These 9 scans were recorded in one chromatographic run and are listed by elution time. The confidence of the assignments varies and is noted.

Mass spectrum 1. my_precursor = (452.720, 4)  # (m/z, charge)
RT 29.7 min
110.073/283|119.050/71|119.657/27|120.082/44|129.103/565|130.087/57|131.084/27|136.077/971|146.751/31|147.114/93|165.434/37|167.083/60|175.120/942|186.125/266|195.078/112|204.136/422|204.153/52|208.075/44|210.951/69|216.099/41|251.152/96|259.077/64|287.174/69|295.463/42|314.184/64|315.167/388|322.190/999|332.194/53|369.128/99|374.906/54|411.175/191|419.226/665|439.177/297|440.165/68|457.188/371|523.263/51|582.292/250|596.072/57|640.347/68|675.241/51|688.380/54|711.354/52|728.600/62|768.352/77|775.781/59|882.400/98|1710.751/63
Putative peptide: [Carbamyl]-MKMIELHNGEYSQGK 99%
Calculated monoisotopic mass: 1806.8393 Da; Bond coverage: 7 of 14
Interpreted peaks: 110.07 imm(H); 129.10 y1-H2O; 130.09 y1-NH3; 136.08 imm(Y); 147.11 y1; 186.13 y2-H2O; 204.14 y2; 314.18 y3-H2O; 315.17 y3-NH3; 332.19 y3; 419.23 y4; 582.29 y5; 768.35 y7; 882.40 y8

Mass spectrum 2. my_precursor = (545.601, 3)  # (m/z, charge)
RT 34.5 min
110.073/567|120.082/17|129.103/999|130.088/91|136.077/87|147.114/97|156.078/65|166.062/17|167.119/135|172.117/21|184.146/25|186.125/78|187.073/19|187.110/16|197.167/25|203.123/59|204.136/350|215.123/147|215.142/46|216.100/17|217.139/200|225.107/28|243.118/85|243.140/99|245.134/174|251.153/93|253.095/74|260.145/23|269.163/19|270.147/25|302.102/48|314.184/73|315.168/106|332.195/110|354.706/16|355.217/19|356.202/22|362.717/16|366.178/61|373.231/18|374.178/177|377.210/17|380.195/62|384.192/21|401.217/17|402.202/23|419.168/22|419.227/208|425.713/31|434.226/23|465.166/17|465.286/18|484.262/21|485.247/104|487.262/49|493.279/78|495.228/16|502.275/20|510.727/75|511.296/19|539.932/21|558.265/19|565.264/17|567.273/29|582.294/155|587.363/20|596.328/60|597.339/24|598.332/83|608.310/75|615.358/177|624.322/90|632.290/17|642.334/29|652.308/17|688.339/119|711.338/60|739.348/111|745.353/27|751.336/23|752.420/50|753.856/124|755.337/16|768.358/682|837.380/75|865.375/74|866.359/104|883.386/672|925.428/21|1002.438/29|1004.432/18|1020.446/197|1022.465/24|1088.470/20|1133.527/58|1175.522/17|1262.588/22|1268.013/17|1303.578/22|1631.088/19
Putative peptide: KMIELHN[Deamidated]GEYSQGK 99%
Calculated monoisotopic mass: 1633.7770 Da; Bond coverage: 13 of 13
Interpreted peaks: 110.07 imm(H); 129.10 y1-H2O; 130.09 y1-NH3; 136.08 imm(Y); 147.11 y1; 186.13 y2-H2O; 187.07 int GE; 187.11 y2-NH3; 204.14 y2; 216.10 int SQ; 217.14 int MI-CO; 243.12 b2-NH3; 245.13 int MI; 251.15 int LH; 253.10 int HN[Deamidated]; 260.15 b2; 302.10 int N[Deamidated]GE; 314.18 y3-H2O; 315.17 y3-NH3; 332.20 y3; 355.22 b3-H2O; 356.20 b3-NH3; 366.18 int LHN[Deamidated]; 373.23 b3; 374.18 int MIE; 380.20 int ELH; 401.22 y4-H2O; 402.20 y4-NH3; 419.23 y4; 425.71 b7-NH3 2+; 434.23 b7 2+; 465.17 int N[Deamidated]GEY; 484.26 b4-H2O; 485.25 b4-NH3; 487.26 int MIEL; 493.28 int IELH; 495.23 int ELHN[Deamidated]; 502.28 b4; 510.73 y9 2+; 539.93 parent-NH3 3+; 558.27 y10-H2O 2+; 565.26 y5-NH3; 567.27 y10 2+; 582.29 y5; 587.36 a5; 598.33 b5-NH3; 615.36 b5; 652.31 b11 2+; 688.34 y12 2+; 711.34 y6; 751.34 y7-NH3; 752.42 b6; 753.86 y13 2+; 768.36 y7; 865.38 y8-H2O; 866.36 y8-NH3; 883.39 y8; 1002.44 y9-H2O; 1020.45 y9; 1133.53 y10; 1262.59 y11

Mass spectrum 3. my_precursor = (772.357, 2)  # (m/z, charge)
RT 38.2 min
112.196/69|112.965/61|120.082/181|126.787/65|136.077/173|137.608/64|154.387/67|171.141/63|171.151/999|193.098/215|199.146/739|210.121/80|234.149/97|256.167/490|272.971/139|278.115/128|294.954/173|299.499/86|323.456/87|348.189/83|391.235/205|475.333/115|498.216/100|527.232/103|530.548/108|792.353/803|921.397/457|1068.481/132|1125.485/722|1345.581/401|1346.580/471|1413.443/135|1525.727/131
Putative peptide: VVGYGFEGANSN[Deamidated]NSK 60%; or VVGYGFEGAN[Deamidated]SNNSK 35%
Interpreted peaks for the leading candidate: 120.08 imm(F); 136.08 imm(Y); 171.15 a2; 199.15 b2; 234.15 y2; 256.17 b3; 278.12 int GYG; 348.19 y3; 792.35 y8; 921.40 y9; 1068.48 y10; 1125.49 y11; 1345.58 y13; 1346.58 y13 13C

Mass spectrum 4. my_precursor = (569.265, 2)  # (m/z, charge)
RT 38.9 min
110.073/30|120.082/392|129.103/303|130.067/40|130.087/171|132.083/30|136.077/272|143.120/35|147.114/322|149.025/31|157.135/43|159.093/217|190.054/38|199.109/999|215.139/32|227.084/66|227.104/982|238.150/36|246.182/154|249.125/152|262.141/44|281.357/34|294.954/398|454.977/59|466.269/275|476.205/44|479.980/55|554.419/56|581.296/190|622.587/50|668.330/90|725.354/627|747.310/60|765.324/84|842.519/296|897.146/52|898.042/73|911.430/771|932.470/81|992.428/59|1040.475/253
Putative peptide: PEWGSN[Deamidated]GYVK 99%
Calculated monoisotopic mass: 1136.5138 Da; Bond coverage: 8 of 9
Interpreted peaks: 129.10 y1-H2O; 130.09 y1-NH3; 136.08 imm(Y); 147.11 y1; 159.09 imm(W); 199.11 a2; 227.10 b2; 246.18 y2; 466.27 y4; 581.30 y5; 668.33 y6; 725.35 y7; 911.43 y8; 1040.48 y9

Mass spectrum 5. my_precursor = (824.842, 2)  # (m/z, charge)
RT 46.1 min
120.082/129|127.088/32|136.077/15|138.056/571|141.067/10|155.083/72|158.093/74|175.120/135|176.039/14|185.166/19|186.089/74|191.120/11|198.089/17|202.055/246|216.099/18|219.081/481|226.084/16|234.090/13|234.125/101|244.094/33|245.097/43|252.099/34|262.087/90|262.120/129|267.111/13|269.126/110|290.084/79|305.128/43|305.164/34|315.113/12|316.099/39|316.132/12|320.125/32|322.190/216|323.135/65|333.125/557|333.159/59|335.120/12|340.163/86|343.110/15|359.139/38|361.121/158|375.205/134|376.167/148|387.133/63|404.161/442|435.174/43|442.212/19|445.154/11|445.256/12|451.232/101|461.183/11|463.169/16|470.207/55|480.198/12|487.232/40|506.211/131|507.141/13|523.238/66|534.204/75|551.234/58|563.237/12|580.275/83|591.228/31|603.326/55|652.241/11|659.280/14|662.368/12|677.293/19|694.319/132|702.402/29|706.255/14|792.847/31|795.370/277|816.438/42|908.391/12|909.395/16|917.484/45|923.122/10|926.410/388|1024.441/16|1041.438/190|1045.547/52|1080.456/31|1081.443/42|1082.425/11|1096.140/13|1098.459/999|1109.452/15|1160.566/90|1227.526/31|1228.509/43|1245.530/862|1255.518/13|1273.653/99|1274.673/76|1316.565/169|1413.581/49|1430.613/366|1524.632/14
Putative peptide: AM[Oxidation]NAFGDMTNEEFR 99%
Calculated monoisotopic mass: 1647.6657 Da; Bond coverage: 12 of 13
Interpreted peaks: 120.08 imm(F); 155.08 b2-CH4SO; 158.09 y1-NH3; 175.12 y1; 186.09 int NA; 198.09 int TN-H2O; 216.10 int TN; 219.08 b2; 226.08 int NE-H2O; 234.09 int M[Oxidation]N-CO; 244.09 int NE; 262.09 int M[Oxidation]N; 269.13 b3-CH4SO; 305.13 a3; 305.16 y2-NH3; 315.11 b3-H2O; 316.10 b3-NH3; 320.13 int FGD; 322.19 y2; 333.13 b3; 333.16 int NAF; 340.16 b4-CH4SO; 376.17 a4; 387.13 b4-NH3; 404.16 b4; 451.23 y3; 487.23 b5-CH4SO; 523.24 a5; 534.20 b5-NH3; 551.23 b5; 580.28 y4; 591.23 b6-NH3; 659.28 b7-CH4SO; 677.29 y5-NH3; 694.32 y5; 706.26 b7-NH3; 792.85 parent-CH4SO 2+; 795.37 y6; 908.39 y7-H2O; 926.41 y7; 1041.44 y8; 1080.46 y9-H2O; 1098.46 y9; 1227.53 y10-H2O; 1228.51 y10-NH3; 1245.53 y10; 1316.57 y11; 1413.58 y12-NH3; 1430.61 y12

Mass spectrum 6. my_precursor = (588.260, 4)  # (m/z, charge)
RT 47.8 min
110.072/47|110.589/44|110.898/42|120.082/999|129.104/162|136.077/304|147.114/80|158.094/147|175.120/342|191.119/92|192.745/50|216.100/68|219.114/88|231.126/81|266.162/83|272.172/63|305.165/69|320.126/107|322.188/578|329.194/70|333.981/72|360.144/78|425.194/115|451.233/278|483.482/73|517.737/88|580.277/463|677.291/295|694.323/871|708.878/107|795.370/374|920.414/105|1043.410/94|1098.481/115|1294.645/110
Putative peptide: KHGFTM[Oxidation]AMNAFGDMTNEEFR 55%; or KHGFTMAM[Oxidation]NAFGDMTNEEFR 35%
Interpreted peaks for the leading candidate: 110.07 imm(H); 120.08 imm(F); 158.09 y1-NH3; 175.12 y1; 191.12 int AF-CO; 216.10 int TN; 219.11 int AF; 266.16 b2; 305.17 y2-NH3; 320.13 int FGD; 322.19 y2; 451.23 y3; 517.74 b9 2+; 580.28 y4; 677.29 y5-NH3; 694.32 y5; 795.37 y6; 920.41 b8

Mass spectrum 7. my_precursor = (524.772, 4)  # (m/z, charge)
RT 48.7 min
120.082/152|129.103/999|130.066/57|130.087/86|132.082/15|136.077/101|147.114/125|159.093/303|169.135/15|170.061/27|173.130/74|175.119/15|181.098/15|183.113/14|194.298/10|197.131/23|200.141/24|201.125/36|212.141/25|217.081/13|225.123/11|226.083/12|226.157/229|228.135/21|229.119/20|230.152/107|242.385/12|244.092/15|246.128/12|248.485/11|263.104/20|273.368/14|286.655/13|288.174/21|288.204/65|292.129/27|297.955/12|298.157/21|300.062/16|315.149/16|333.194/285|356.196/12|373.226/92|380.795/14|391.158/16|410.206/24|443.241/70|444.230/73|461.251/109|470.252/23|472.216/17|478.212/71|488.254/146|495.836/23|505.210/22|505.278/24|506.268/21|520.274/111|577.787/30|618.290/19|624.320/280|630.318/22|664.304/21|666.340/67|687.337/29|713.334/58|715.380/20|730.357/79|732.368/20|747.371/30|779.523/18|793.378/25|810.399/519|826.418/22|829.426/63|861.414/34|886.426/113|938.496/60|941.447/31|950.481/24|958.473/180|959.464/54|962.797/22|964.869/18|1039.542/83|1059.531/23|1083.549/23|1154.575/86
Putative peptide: VPKFDQNLDTKWYQWK 99%
Calculated monoisotopic mass: 2095.0527 Da; Bond coverage: 13 of 15
Interpreted peaks: 120.08 imm(F); 129.10 y1-H2O; 130.09 y1-NH3; 136.08 imm(Y); 147.11 y1; 159.09 imm(W); 169.14 a2; 197.13 b2; 201.13 int LD-CO; 212.14 int TK-H2O; 226.16 int PK; 228.14 b4-NH3 2+; 229.12 int LD; 230.15 int TK; 244.09 int DQ; 263.10 int FD; 292.13 int YQ; 315.15 int QW; 333.19 y2; 356.20 int QNL; 373.23 int PKF; 443.24 y3-H2O; 444.23 y3-NH3; 461.25 y3; 478.21 int WYQ; 488.25 int PKFD; 505.21 int FDQN; 520.27 y7 2+; 577.79 y8 2+; 624.32 y4; 666.34 y15 3+; 715.38 b6; 730.36 int PKFDQN; 793.38 y5-NH3; 810.40 y5; 829.43 b7; 886.43 y13 2+; 938.50 y6; 950.48 y14 2+; 1039.54 y7; 1154.58 y8

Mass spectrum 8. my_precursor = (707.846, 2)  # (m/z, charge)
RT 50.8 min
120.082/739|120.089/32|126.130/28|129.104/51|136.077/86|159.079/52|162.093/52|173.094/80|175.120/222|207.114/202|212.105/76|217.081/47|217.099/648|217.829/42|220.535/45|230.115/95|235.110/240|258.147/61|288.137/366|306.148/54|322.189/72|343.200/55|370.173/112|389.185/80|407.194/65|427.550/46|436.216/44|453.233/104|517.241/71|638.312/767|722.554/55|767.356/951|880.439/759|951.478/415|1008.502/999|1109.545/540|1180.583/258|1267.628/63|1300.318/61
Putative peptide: FSATGALEGQMFR 99%
Calculated monoisotopic mass: 1413.6711 Da; Bond coverage: 11 of 12
Interpreted peaks: 120.08 imm(F); 159.08 int SA; 173.09 int AT; 175.12 y1; 207.11 a2; 212.11 int ATG-H2O; 217.10 b2-H2O; 230.12 int ATG; 235.11 b2; 288.14 b3-H2O; 306.15 b3; 322.19 y2; 343.20 int TGAL; 389.19 b4-H2O; 407.19 b4; 453.23 y3; 517.24 b6-H2O; 638.31 y5; 767.36 y6; 880.44 y7; 951.48 y8; 1008.50 y9; 1109.55 y10; 1180.58 y11; 1267.63 y12

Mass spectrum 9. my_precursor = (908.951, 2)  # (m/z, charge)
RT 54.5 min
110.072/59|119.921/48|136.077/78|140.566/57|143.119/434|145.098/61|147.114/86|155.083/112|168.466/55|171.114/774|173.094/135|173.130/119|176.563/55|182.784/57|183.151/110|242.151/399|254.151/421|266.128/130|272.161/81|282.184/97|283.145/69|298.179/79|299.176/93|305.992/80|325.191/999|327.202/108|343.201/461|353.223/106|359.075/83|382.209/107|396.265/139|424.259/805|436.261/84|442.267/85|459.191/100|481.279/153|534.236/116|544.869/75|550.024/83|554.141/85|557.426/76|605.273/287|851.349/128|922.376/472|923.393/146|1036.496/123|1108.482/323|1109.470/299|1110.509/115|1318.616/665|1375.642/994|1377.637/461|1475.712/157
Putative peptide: AVATVGPISVAMDAGHSSF 99%
Calculated monoisotopic mass: 1815.8825 Da; Bond coverage: 10 of 18
Interpreted peaks: 110.07 imm(H); 143.12 a2; 145.10 int AT-CO; 155.08 int GP; 171.11 b2; 173.09 int AT; 242.15 b3; 254.15 int VGP; 266.13 int AGH; 272.16 int VAT; 298.18 int PIS; 325.19 b4-H2O; 343.20 b4; 424.26 b5-H2O; 442.27 b5; 481.28 b6-H2O; 534.24 y5; 605.27 y6; 851.35 y8; 922.38 y9; 1108.48 y11; 1318.62 y13; 1375.64 y14

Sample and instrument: Source species: Homo sapiens. Fragmentation technique: HCD.